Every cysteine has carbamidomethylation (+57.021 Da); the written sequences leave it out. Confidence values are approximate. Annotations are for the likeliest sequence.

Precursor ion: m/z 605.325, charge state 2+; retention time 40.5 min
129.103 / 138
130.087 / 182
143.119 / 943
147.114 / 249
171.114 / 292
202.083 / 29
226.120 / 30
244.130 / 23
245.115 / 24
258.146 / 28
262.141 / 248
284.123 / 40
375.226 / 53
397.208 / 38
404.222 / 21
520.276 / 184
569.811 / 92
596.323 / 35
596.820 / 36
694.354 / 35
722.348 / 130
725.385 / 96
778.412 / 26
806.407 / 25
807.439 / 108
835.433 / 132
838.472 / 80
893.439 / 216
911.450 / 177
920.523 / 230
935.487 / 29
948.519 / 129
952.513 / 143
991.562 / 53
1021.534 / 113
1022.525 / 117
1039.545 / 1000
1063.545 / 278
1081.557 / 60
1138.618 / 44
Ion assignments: -
First choice: no confident match
Neutral mass: 1208.635 Da

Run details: Enzyme: trypsin. The measurements used Orbitrap Exploris 480 as the mass spectrometer and HCD for fragmentation.